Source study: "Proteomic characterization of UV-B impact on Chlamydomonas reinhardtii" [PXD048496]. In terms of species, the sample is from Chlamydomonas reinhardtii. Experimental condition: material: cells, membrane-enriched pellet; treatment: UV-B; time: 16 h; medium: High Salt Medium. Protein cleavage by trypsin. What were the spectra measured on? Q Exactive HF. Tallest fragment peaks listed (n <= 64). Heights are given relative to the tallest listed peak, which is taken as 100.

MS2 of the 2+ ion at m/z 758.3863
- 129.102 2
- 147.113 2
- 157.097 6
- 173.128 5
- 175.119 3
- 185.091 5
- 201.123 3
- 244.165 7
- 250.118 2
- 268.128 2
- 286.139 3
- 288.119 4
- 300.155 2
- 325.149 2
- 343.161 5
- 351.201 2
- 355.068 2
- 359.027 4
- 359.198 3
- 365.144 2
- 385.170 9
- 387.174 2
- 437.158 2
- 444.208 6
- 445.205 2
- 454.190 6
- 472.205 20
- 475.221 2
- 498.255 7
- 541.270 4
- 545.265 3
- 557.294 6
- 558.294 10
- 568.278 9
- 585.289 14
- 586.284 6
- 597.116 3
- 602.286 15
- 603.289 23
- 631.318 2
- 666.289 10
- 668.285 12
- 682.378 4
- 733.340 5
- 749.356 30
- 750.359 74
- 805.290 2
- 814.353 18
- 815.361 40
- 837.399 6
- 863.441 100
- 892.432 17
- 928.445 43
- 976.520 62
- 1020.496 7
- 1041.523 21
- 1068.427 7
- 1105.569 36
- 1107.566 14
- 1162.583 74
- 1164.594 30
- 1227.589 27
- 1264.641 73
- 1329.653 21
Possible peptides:
- VEGPIQYDAAIDPK	90%
Chemical formula: C68H106N16O23; Theoretical neutral mass: 1514.7617 Da; Mass error: -2.4 ppm; Share of listed intensity explained: 6%; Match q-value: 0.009; Order not shown by the fragments: V1-G3, P4-I5, Y7-D12
Interpreted peaks: y1-H2O 129.10, y1 147.11, a2 201.12, y2 244.17, b3-H2O 268.13, b3 286.14, y10-H2O++ 558.29, y8 892.43, y9 1020.50